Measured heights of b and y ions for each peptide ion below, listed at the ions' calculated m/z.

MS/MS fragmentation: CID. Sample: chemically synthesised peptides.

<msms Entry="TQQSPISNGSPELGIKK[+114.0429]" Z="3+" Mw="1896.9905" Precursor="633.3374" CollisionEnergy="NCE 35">
<mz_array>195.1290 230.1135 261.1557 280.1818 336.7238 358.1721 389.2507 445.2041 449.7715 493.2875 502.3347 521.7982 542.2569 559.3562 578.8196 622.3357 655.3409 672.4403 678.8777 727.4041 742.3730 770.9201 801.4828 819.4283 834.9494 856.4159 898.5356 913.4374 985.5677 1000.4694 1042.5891 1226.5648</mz_array>
<intensity_array>40 200 80 20 20 100 140 110 999 70 120 40 60 410 70 440 130 160 20 400 60 719 50 30 889 30 450 60 20 180 20 20</intensity_array>
<ann>"y2^2" "b2" "y1" "y4^2" "y5^2" "b3" "y2" "b4" "y7^2" "y8^2" "y3" "y9^2" "b5" "y4" "y10^2" "y11^2" "b6" "y5" "y12^2" "y13^2" "b7" "y14^2" "y6" "b16^2" "y15^2" "b8" "y7" "b9" "y8" "b10" "y9" "b12"</ann>
</msms>

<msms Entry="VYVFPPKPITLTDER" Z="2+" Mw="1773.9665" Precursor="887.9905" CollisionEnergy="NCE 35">
<mz_array>263.1390 304.1616 362.2074 464.7682 509.2758 520.2361 536.8035 585.3299 606.3286 633.8563 707.3904 734.3679 756.9247 831.4763 838.4564 847.4520 928.5291 944.5048 1072.5997 1169.6525 1266.7052 1413.7737 1471.8196 1600.8622</mz_array>
<intensity_array>40 190 80 10 30 20 50 30 20 999 250 30 100 160 70 20 10 320 40 210 679 60 270 40</intensity_array>
<ann>"b2" "y2" "b3" "b8^2" "b4" "y4" "y9^2" "y10^2" "b5" "y11^2" "y12^2" "y6" "y13^2" "b7" "y14^2" "y7" "b8" "y8" "y9" "y10" "y11" "y12" "b13" "b14"</ann>
</msms>

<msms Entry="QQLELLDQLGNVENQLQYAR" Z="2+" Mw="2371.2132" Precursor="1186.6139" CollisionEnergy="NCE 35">
<mz_array>409.2194 499.2511 537.2780 612.3351 650.3621 725.4192 778.4206 824.4079 840.4462 892.4636 937.4919 968.5048 1002.0132 1021.5061 1058.5553 1081.5887 1120.5746 1122.5846 1138.6102 1234.6174 1252.6532 1291.6389 1351.7216 1404.7230 1480.7642 1532.7816 1594.8071 1647.8085 1722.8657 1760.8926 1835.9498 1873.9767 1964.0083</mz_array>
<intensity_array>120 10 160 30 170 50 130 20 60 410 40 80 10 679 20 170 280 50 70 270 50 999 130 340 100 300 40 380 40 120 60 70 70</intensity_array>
<ann>"y3" "b4" "y4" "b5" "y5" "b6" "y6" "y14^2" "b7" "y7" "y16^2" "b8" "y17^2" "y8" "y18^2" "b9" "y9" "y19^2" "b10" "y10" "b11" "y11" "b12" "y12" "b13" "y13" "b14" "y14" "b15" "y15" "b16" "y16" "b17"</ann>
</msms>

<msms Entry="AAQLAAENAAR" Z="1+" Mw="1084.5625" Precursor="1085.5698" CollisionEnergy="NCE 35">
<mz_array>317.1932 384.2242 431.2361 455.2613 526.2984 560.2787 631.3158 655.3409 702.3529 769.3839 815.4370 840.4210 911.4581 943.4955 1014.5327</mz_array>
<intensity_array>40 100 999 190 210 80 170 250 270 190 330 719 180 230 130</intensity_array>
<ann>"y3" "b4" "y4" "b5" "b6" "y5" "y6" "b7" "y7" "b8" "y8" "b9" "b10" "y9" "y10"</ann>
</msms>

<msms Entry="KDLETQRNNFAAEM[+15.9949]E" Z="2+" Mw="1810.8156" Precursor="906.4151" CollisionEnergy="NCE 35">
<mz_array>295.0958 357.2133 424.1384 486.2558 495.1755 549.2377 566.2126 587.3035 613.2670 623.8124 659.3309 663.7908 694.8495 713.2811 715.3621 728.3121 759.3708 784.8541 827.3240 832.8885 842.3676 871.4632 941.3669 985.5061 1097.4680 1099.5491 1225.5266 1246.6174 1317.6545 1326.5743 1388.6917 1455.6169 1517.7343 1568.7009 1683.7279</mz_array>
<intensity_array>110 20 50 70 100 10 130 30 30 40 150 40 300 100 40 40 999 60 40 679 200 160 40 100 120 220 70 390 500 200 370 60 160 130 50</intensity_array>
<ann>"y2" "b3" "y3" "b4" "y4" "y9^2" "y5" "b5" "y10^2" "b10^2" "b11^2" "y11^2" "b12^2" "y6" "b6" "y12^2" "b13^2" "y13^2" "y7" "b14^2" "y14^2" "b7" "y8" "b8" "y9" "b9" "y10" "b10" "b11" "y11" "b12" "y12" "b13" "y13" "y14"</ann>
</msms>

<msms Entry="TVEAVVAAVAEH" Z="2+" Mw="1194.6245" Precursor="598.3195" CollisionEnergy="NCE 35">
<mz_array>201.1234 285.1194 299.1532 330.1660 356.1565 398.2216 401.2031 433.7402 455.2249 498.2614 500.2715 526.2620 547.7957 670.3770 696.3675 741.4141 795.4359 840.4825 866.4730 911.5197 995.5156 1040.5623</mz_array>
<intensity_array>170 150 40 70 440 70 210 10 589 150 430 759 80 400 999 589 330 430 240 160 619 40</intensity_array>
<ann>"b2" "y2" "y6^2" "b3" "y3" "y8^2" "b4" "y9^2" "y4" "y10^2" "b5" "y5" "y11^2" "b7" "y7" "b8" "y8" "b9" "y9" "b10" "y10" "b11"</ann>
</msms>

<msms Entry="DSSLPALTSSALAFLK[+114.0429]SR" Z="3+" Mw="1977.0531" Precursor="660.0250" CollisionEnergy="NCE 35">
<mz_array>290.0983 403.1823 504.2889 647.8593 704.4014 739.9199 788.4463 844.9883 858.9620 888.5043</mz_array>
<intensity_array>10 30 10 100 10 10 999 40 30 70</intensity_array>
<ann>"b3" "b4" "y3" "y11^2" "y12^2" "y13^2" "y14^2" "y15^2" "b16^2" "y16^2"</ann>
</msms>

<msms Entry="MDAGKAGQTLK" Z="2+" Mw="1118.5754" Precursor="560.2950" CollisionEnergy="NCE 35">
<mz_array>247.0747 260.1969 318.1118 361.2445 373.2320 375.1333 401.7427 437.2613 489.3031 494.7747 503.2282 546.3246 574.2654 617.3617 745.4567 759.3454 802.4781 860.3931 873.5153 973.4772 988.5422</mz_array>
<intensity_array>70 20 50 30 40 30 50 999 10 200 50 180 50 410 70 30 150 40 100 80 50</intensity_array>
<ann>"b2" "y2" "b3" "y3" "y7^2" "b4" "y8^2" "y9^2" "y4" "y10^2" "b5" "y5" "b6" "y6" "y7" "b8" "y8" "b9" "y9" "b10" "y10"</ann>
</msms>